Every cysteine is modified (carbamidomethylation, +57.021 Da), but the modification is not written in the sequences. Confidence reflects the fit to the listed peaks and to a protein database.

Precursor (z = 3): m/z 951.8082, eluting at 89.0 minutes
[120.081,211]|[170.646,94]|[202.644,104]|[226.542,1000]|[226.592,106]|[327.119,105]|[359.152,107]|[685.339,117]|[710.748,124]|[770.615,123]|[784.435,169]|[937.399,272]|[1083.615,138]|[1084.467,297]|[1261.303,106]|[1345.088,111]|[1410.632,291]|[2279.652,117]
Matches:
* KENDVVVVSIFVNPTQFGPNEDYSR (confidence 90%)
Mods: none; Elemental formula: C127H193N33O42; Precursor error: +1.6 ppm; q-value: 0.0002; Protein match: Pantothenate synthetase (panC, A0A1M7S0U7); Precursor neutral mass: 2852.403 Da; Order taken from the database: K1-V6, V8-I10, F11-N13, P14-Q16, G18-R25
Fragment matches: 937.399 -> y8, 1084.467 -> y9, 1410.632 -> y12, 685.339 -> b6, 784.435 -> b7, 1083.615 -> b10, 120.081 -> Imm-F

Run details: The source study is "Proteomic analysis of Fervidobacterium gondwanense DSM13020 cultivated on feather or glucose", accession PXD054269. The sample is from Fervidobacterium gondwanense DSM 13020. Sample details: strain: DSM 13020; genome: CP126501. The protease used was trypsin. Instrument of acquisition: Orbitrap Exploris 480.